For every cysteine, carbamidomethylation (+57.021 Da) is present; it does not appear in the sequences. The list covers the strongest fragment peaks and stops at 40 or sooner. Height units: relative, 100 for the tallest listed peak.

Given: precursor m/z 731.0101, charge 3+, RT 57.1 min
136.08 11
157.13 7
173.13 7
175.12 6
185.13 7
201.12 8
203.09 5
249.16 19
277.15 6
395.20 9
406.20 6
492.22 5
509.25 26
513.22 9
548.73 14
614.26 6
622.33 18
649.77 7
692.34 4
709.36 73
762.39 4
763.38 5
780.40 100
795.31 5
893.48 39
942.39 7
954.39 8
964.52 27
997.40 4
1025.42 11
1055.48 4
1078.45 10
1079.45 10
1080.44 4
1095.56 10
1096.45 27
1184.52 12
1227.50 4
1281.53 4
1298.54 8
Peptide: VTMTNYDEAAMAIASLNGYR
Posterior probability: 99%
Close rivals: none found
Chemical formula: C93H147N25O32S2; Precursor error: -0.0 ppm; Intensity explained: 81%; Backbone bonds with an ion: 12 of 19; Precursor neutral mass: 2190.008 Da; Order taken from the database: V1-T2, M3-E8, G18-Y19
Fragment annotation: {"Y immonium": 136.08, "int. AI-28": 157.13, "a2": 173.13, "y1": 175.12, "int. AI": 185.13, "b2": 201.12, "int. AM": 203.09, "y3": 395.20, "y4-17": 492.22, "y4": 509.25, "y5": 622.33, "y6-17": 692.34, "y6": 709.36, "y7-18": 762.39, "y7": 780.40, "y8": 893.48, "b8": 954.39, "y9": 964.52, "b9": 1025.42, "b10-18": 1078.45, "b10-18 M+1": 1079.45, "y10": 1095.56, "b10": 1096.45, "b11": 1227.50, "b12-17": 1281.53, "b12": 1298.54}

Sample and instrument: Taxon: Homo sapiens. For these spectra the fragmentation method was HCD.